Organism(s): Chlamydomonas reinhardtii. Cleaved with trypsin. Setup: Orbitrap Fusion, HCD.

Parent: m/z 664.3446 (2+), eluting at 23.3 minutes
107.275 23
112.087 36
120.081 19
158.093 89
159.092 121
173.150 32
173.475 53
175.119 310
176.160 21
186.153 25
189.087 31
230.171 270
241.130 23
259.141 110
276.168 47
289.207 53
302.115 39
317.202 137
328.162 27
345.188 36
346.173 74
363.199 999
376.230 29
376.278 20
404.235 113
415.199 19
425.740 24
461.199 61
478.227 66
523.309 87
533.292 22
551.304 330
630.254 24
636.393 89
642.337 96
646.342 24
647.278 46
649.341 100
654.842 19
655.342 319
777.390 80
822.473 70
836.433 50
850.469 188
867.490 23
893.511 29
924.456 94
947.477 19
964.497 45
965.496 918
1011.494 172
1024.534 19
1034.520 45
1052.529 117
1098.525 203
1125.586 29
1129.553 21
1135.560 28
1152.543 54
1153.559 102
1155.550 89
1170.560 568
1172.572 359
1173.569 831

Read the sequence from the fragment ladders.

Precursor m/z = 664.3446, charge = 2+, neutral mass = 1326.675 Da.

We read the y series from the C-terminus, starting from water plus a proton (19.018):
y1 175.119: +156.101 = R
y2 276.168: +101.049 = T
y3 363.199: +87.031 = S
y4 478.227: +115.028 = D
y6 777.390: +299.163 = a gap (could be L/I + W, in either order)
y7 924.456: +147.066 = F
y8 1011.494: +87.038 = S
What remains between the final y ion and the whole peptide (MH+)? 316.19 = S with the terminal +229.16

b ladder from the N-terminus, baseline proton = 1.007:
b1 317.202: +316.195 = S with the terminal +229.16
b2 404.235: +87.033 = S
b3 551.304: +147.069 = F
b5 850.469: +299.165 = a gap (could be L/I + W, in either order)
b6 965.496: +115.027 = D
b7 1052.529: +87.033 = S
(MH+ - H2O) less the final b ion: 257.14 = a gap (could be R + T, in either order)

The steps fix (+229.16)-SSF[299.165]DSTR, where a mass stands for residues that they leave open.

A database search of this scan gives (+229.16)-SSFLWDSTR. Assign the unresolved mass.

- LW: calculated 299.163, observed 299.165
Peptide mass: 1326.677 Da (calculated).

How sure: near certain
Fragment annotation:
* 175.119 = y1
* 276.168 = y2
* 363.199 = y3
* 478.227 = y4
* 777.390 = y6
* 924.456 = y7
* 1011.494 = y8
* 317.202 = b1
* 404.235 = b2
* 551.304 = b3
* 850.469 = b5
* 965.496 = b6
* 1052.529 = b7
* 158.093 = y1-17
* 259.141 = y2-17
* 345.188 = y3-18
* 346.173 = y3-17
* 461.199 = y4-17
* 647.278 = y5-17
* 533.292 = b3-18
* 947.477 = b6-18
* 1034.520 = b7-18
* 1135.560 = b8-18
* 289.207 = a1
* 523.309 = a3
* 822.473 = a5
* 1024.534 = a7
* 655.342 = prec-18^2+
* 189.087 = internal ST
* 302.115 = internal WD
* 415.199 = internal LWD
* 112.087 = imm(R-17)
* 120.081 = imm(F)
* 159.092 = imm(W)
* 230.171 = cleaved tag